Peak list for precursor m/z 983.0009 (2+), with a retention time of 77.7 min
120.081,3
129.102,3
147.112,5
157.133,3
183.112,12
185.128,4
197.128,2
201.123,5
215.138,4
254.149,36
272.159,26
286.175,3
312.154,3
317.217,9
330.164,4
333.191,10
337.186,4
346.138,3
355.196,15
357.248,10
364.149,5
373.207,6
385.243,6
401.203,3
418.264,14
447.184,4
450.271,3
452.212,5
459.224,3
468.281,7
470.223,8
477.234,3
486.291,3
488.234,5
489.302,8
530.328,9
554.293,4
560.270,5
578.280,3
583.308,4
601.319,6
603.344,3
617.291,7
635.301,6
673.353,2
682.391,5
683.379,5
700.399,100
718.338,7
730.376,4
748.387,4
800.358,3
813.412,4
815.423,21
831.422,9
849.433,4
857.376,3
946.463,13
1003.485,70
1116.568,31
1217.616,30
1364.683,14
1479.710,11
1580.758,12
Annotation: 147.112 is y1 | 317.217 is y3 | 418.264 is y4 | 489.302 is y5 | 603.344 is y6 | 700.399 is y7 | 815.423 is y8 | 946.463 is y9 | 1003.485 is y10 | 1116.568 is y11 | 1217.616 is y12 | 1364.683 is y13 | 1479.710 is y14 | 1580.758 is y15 | 201.123 is b2 | 272.159 is b3 | 385.243 is b4 | 486.291 is b5 | 601.319 is b6 | 748.387 is b7 | 849.433 is b8 | 129.102 is y1-H2O | 682.391 is y7-H2O | 183.112 is b2-H2O | 254.149 is b3-H2O | 468.281 is b5-H2O | 583.308 is b6-H2O | 730.376 is b7-H2O | 831.422 is b8-H2O | 357.248 is a4 | 157.133 is internal AL-CO | 185.128 is internal AL | 197.128 is internal LT-H2O | 215.138 is internal LT | 286.175 is internal ALT | 312.154 is internal LTD-H2O | 330.164 is internal LTD | 346.138 is internal TDF-H2O | 364.149 is internal TDF | 373.207 is internal SALT | 401.203 is internal ALTD | 477.234 is internal LTDF | 554.293 is internal PNATGL | 120.081 is imm(F)
Proposed peptide: ISALTDFTLGMDPNATGLK (99%)
Modifications: none | Molecular formula: C86H141N21O29S | Monoisotopic mass: 1963.9925 Da | Error: -2.7 ppm | Intensity explained: 83% | Bonds covered: 16 of 18 | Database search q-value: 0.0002 | Organism: Vibrio cholerae | Residues whose order the peaks leave open: I1-S2, G17-L18

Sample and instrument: Derived from Vibrio cholerae O1 biovar El Tor str. N16961. Co-immunoprecipitation proteomics to identify proteins binding the small protein VcdP in Vibrio cholerae. Wild-type cells carrying an empty vector control or a SPA-tagged VcdP over-expression plasmid were pulled down with anti-FLAG antibody, in three replicates each. Proteins were cut into peptides with trypsin. Instrument and fragmentation method: Q Exactive Plus, HCD.